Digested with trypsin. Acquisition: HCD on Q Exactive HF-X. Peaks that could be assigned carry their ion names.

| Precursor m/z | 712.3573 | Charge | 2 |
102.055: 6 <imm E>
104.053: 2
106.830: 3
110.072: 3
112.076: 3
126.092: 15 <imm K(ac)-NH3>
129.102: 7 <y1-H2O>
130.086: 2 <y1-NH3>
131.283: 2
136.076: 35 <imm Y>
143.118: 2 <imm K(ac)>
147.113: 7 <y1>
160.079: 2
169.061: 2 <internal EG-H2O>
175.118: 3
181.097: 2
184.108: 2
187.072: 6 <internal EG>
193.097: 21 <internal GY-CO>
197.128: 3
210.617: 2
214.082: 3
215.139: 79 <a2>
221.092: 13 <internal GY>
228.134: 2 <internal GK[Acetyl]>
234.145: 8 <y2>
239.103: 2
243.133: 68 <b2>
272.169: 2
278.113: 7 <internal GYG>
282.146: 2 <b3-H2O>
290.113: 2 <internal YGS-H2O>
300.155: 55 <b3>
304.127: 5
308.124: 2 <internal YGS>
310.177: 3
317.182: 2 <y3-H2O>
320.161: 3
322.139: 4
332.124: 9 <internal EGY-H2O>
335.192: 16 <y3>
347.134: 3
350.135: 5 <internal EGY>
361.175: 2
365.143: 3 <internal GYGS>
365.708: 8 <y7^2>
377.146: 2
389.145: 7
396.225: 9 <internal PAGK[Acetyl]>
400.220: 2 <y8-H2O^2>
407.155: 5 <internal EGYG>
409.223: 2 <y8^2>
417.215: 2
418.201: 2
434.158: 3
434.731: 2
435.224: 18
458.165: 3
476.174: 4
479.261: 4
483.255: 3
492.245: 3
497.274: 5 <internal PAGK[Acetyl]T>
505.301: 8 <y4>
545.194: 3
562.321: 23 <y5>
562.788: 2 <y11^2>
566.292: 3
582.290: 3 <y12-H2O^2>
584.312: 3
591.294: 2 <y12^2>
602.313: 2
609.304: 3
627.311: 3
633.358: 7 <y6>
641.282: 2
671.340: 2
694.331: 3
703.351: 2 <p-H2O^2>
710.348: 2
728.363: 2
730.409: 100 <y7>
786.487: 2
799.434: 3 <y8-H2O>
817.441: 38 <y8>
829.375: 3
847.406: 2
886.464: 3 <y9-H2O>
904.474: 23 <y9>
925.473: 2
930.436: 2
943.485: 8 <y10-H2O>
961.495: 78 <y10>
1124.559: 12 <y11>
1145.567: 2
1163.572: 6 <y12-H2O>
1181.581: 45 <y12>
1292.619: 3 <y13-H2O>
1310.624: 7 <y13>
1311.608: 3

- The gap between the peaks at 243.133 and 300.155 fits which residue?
  It works out to 57.022, which fits glycine (G) (residue mass 57.021).

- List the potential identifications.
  {"IEGYGSSPAGK[Acetyl]TSK": "secure, 99%"}

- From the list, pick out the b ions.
  b2 and b3.